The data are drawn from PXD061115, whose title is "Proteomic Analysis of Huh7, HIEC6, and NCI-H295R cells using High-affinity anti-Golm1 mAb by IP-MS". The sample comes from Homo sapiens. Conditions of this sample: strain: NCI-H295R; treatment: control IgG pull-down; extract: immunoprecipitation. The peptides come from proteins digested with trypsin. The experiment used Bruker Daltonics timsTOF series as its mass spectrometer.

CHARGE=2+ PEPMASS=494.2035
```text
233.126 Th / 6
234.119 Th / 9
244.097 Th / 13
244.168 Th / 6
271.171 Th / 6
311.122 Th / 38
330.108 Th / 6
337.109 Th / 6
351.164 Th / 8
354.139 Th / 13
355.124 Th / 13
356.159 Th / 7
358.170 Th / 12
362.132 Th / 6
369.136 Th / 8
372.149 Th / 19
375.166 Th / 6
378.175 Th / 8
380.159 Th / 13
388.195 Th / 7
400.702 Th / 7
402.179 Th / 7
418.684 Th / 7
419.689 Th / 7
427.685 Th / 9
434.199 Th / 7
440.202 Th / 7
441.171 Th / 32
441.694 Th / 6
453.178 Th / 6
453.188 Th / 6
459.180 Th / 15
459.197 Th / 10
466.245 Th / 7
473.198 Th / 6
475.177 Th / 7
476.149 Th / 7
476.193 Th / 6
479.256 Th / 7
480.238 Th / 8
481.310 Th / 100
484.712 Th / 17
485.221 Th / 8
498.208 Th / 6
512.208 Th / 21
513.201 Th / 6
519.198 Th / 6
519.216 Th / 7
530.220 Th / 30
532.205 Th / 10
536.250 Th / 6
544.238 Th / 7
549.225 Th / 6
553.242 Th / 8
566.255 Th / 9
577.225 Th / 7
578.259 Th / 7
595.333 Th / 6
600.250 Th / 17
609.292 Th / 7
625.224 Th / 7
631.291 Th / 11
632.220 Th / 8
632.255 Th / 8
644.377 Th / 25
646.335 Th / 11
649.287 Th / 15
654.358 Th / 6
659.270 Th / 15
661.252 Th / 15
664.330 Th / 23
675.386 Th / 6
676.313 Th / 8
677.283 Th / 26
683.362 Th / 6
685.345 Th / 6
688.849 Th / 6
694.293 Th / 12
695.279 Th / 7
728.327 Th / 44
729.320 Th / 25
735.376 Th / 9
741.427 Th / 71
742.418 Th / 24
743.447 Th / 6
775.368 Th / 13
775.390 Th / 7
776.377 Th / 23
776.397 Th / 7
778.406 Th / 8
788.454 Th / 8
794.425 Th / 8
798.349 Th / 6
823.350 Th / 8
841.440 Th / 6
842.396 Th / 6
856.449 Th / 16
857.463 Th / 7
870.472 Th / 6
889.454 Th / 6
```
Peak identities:
y2	311.12
b3	372.15
b4	459.18
b5	530.22
b6	677.28
b3-H2O	354.14
b3-NH3	355.12
b4-H2O	441.17
b5-H2O	512.21
b6-H2O	659.27
a6	649.29
Sequence: DQQSAFYE
Confidence: high, 98%
Calculated mass: 986.3981 Da
Error: -5.8 ppm
Bond coverage: 4 of 7
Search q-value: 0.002
Taxon: Staphylococcus aureus
Neutral mass: 986.392 Da
Residues the ladder does not order: D1-Q3, Y7-E8